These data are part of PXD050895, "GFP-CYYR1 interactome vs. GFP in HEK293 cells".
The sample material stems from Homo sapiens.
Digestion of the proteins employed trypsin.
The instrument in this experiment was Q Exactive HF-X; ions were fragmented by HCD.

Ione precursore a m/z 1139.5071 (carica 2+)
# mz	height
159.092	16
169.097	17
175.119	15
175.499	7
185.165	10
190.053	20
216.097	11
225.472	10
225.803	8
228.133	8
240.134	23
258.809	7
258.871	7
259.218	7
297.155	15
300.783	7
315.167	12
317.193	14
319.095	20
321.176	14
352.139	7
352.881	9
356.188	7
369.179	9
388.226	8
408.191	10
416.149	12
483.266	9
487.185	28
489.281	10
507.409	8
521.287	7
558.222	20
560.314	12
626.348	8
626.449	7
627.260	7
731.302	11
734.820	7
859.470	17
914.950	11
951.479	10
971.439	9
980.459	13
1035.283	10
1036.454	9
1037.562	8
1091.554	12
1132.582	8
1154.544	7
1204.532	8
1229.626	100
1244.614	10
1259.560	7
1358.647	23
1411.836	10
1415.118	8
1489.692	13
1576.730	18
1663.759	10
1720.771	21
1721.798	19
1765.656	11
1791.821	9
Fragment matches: 175.119 is y(1); 317.193 is y(3); 388.226 is y(4); 489.281 is y(5); 560.314 is y(6); 859.470 is y(8); 1132.582 is y(11); 1229.626 is y(12); 1358.647 is y(13); 1489.692 is y(14); 1576.730 is y(15); 1663.759 is y(16); 1720.771 is y(17); 1791.821 is y(18); 980.459 is y(20) 2+; 190.053 is b(1); 319.095 is b(2); 416.149 is b(3); 487.185 is b(4); 558.222 is b(5); 1036.454 is y(21)-NH3 2+; 169.097 is PA internal; 216.097 is AGS internal; 240.134 is PAA internal; 297.155 is PAAG internal; 315.167 is ATAA internal; 369.179 is EPAA internal; 159.092 is imm(W)
Proposed peptide: (+42.01)-M(+15.99)EPAAGSSMEPSADWLATAAAR
Conf.: 0.99
Could also be: none found
Formula: C95H148N26O35S2
Mass error: -2.0 ppm
Intensity explained: 61%
Backbone bonds with an ion: 17 of 21
Protein match: Cyclin-dependent kinase inhibitor 2A (CDKN2A, P42771)
Position in protein: 1-22